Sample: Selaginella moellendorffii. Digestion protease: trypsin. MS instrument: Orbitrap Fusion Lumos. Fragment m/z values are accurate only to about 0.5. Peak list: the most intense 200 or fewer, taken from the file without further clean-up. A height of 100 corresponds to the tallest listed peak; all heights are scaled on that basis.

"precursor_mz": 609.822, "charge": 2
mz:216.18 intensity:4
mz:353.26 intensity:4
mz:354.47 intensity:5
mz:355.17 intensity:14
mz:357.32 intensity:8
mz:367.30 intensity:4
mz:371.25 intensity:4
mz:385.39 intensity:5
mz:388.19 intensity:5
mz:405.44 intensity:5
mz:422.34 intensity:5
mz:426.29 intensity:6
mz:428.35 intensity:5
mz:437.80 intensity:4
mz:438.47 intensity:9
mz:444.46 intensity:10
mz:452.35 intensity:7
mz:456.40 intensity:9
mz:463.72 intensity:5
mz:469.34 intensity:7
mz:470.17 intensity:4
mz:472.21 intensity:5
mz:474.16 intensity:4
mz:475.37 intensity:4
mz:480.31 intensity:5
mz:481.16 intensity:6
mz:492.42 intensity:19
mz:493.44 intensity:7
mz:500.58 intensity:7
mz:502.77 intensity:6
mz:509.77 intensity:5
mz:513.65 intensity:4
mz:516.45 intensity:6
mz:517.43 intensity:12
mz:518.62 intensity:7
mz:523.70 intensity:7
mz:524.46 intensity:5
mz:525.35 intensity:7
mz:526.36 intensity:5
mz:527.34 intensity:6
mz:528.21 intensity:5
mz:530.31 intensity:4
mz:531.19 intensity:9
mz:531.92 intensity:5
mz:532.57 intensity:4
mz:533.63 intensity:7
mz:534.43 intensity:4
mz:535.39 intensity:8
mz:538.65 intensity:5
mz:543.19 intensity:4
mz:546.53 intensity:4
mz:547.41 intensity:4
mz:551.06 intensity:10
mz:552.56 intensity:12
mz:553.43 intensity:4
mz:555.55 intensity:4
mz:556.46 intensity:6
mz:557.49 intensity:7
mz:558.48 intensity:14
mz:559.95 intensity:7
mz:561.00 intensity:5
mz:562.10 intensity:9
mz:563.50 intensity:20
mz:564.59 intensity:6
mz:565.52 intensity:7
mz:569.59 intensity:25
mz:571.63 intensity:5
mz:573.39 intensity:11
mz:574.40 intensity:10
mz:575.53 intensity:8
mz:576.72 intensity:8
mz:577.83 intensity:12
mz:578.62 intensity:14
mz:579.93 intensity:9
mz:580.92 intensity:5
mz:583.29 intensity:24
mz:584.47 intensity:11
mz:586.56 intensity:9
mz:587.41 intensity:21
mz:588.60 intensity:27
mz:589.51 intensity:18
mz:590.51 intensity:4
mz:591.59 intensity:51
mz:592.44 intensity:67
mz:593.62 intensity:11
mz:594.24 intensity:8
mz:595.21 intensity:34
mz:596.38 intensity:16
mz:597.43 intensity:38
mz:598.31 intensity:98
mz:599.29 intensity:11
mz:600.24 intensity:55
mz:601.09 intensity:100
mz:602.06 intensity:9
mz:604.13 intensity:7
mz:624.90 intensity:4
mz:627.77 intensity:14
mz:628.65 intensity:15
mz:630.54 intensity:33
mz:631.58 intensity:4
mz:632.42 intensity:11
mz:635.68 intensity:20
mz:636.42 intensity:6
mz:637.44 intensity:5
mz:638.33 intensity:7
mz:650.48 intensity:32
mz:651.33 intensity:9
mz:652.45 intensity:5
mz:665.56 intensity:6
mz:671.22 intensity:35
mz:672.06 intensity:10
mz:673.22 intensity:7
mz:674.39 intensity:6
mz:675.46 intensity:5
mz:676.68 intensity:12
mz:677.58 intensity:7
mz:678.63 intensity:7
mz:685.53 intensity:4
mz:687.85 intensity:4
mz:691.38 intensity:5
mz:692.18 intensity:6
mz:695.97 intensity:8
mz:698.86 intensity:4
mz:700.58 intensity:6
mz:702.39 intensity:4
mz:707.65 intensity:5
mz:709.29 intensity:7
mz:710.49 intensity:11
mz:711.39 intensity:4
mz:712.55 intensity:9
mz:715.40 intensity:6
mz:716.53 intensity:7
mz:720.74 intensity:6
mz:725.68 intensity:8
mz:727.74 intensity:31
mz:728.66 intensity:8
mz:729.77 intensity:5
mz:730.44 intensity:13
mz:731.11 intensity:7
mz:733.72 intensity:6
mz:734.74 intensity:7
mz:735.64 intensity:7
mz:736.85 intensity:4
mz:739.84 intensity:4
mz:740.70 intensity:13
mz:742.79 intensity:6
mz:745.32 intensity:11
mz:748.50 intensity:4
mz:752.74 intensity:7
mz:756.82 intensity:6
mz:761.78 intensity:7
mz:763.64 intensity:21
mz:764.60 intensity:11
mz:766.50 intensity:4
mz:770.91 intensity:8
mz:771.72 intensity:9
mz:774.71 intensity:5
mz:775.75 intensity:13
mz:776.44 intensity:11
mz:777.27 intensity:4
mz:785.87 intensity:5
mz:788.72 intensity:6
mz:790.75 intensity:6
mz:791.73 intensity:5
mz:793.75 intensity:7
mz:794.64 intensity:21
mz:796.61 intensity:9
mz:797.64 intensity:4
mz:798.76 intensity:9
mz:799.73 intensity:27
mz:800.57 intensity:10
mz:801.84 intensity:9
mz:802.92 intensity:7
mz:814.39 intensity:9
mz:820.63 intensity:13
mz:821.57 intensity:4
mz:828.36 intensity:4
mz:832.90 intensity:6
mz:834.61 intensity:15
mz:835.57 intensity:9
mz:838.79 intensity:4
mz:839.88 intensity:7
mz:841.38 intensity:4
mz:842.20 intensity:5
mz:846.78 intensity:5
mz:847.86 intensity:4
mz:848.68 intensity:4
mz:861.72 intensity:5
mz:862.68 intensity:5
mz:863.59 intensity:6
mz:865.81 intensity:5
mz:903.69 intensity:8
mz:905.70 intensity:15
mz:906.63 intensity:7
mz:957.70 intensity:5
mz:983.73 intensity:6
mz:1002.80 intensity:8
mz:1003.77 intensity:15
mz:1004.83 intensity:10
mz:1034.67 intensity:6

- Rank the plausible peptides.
  EALAALSASETR
ID confidence: 0.99

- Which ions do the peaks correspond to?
  b4 at 385.39; y3 at 405.44; b5-H2O at 438.47; b5 at 456.40; y4 at 492.42; y4 isotope at 493.44; y5 at 563.50; y5 isotope at 564.59; b6 at 569.59; precursor-H2O²⁺ at 601.09; y6 at 650.48; y6 isotope at 651.33; b8 at 727.74; b8 isotope at 728.66; y7 at 763.64; y7 isotope at 764.60; b9-H2O at 796.61; b9-H2O isotope at 797.64; y8 at 834.61; y8 isotope at 835.57; y9 at 905.70; y9 isotope at 906.63